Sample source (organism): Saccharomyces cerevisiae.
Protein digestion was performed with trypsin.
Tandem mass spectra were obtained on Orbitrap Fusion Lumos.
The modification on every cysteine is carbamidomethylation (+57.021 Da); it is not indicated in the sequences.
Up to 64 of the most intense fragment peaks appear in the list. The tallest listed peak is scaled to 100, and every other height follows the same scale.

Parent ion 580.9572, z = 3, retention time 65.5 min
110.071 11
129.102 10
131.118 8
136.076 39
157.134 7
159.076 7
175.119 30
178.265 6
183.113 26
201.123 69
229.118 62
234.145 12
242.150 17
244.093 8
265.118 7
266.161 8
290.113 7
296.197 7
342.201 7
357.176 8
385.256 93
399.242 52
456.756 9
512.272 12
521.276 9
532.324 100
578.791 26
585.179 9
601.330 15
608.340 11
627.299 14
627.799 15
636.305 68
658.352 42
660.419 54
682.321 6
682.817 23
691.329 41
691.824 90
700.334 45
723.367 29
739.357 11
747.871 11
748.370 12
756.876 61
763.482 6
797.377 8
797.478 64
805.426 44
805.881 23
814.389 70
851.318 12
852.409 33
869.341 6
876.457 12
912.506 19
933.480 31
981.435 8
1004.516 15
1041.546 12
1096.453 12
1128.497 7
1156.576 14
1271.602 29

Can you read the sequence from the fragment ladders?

The 3+ precursor at m/z 580.9572 corresponds to a neutral mass of 1739.850 Da.

For the y series, read from the C-terminus and start from water plus a proton (19.018):
y1 175.119: +156.101 = R
y3 385.256: +210.137 = a gap consistent with L/I + P
y4 532.324: +147.068 = F
y5 660.419: +128.095 = K
y6 797.478: +137.059 = H
y7 912.506: +115.028 = D
y8 1041.546: +129.040 = E
y9 1156.576: +115.030 = D
y10 1271.602: +115.026 = D
Between the last y ion and the whole peptide (MH+): 469.26 = residues not identified by this step

We read the b series from the N-terminus, starting from a proton (1.007):
b2 229.118: +228.111 = a gap consistent with D + L/I, or E + V, or M + P
b3 342.201: +113.083 = L/I

From b 342.201, y 1271.602 and the neutral mass: 128.06 = Q

These steps get as far as [228.111]LQDDEDHKF[210.137]R, leaving the gaps open. Any L could be I.

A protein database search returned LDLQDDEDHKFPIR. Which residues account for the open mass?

228.111: LD, 228.111 by calculation
210.137: PI, 210.137 by calculation
Calculated mass 1739.848 Da; observed 1739.850 Da.

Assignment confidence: confident, 99%
Matched peaks:
y1: 175.119
y3: 385.256
y4: 532.324
y5: 660.419
y6: 797.478
y6(2+): 399.242
y7: 912.506
y7(2+): 456.756
y8: 1041.546
y8(2+): 521.276
y9: 1156.576
y9(2+): 578.791
y10: 1271.602
y10(2+): 636.305
y11(2+): 700.334
y12(2+): 756.876
y13(2+): 814.389
b2: 229.118
b3: 342.201
y8-18(2+): 512.272
y10-18(2+): 627.299
y11-18(2+): 691.329
y11-17(2+): 691.824
y12-18(2+): 747.871
y12-17(2+): 748.370
y13-17(2+): 805.881
a2: 201.123
internal-LQ: 242.150
internal-QD: 244.093
internal-HK: 266.161
internal-DLQ: 357.176
imm H: 110.071
y10-18(2+) 13C: 627.799